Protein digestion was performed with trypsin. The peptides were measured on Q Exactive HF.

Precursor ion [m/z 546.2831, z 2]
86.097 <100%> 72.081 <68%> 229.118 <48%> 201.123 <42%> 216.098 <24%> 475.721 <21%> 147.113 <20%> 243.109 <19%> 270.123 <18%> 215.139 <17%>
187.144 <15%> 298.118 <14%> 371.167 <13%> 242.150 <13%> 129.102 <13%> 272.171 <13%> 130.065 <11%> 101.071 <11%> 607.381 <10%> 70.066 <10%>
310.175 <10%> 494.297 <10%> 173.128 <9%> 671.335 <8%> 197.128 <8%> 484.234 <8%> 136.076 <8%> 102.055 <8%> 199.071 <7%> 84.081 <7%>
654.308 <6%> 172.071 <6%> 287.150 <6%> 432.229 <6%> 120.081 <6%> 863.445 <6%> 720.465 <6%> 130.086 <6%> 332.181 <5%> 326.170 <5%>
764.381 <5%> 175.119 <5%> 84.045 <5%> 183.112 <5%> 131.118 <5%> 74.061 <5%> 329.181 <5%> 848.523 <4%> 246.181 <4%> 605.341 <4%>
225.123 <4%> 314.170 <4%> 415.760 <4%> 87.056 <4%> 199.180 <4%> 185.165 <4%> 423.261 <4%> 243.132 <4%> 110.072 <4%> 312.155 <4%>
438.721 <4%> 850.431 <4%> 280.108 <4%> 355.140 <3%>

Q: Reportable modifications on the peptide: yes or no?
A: Yes, specifically carbamidomethylation on C4.

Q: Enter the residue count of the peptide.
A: Its length is 9 residues.

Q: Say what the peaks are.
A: 147.11: y1 +K; 246.18: y2 +V; 764.38: y6; 863.45: y7 +V; 432.23: y7^2+; 229.12: b2 +VE; 129.10: y1-H2O; 130.09: y1-NH3; 310.18: b3-H2O; 201.12: a2; 72.08: immonium V; 84.05: immonium E-H2O; 84.08: immonium K-NH3; 86.10: immonium L/I; 87.06: immonium N; 102.06: immonium E

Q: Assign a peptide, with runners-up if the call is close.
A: VEVC(+57.02)NMLVK
Conf.: 0.98

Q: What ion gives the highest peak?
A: At m/z 86.097: immonium L/I, corresponding to the immonium ion of leucine or isoleucine.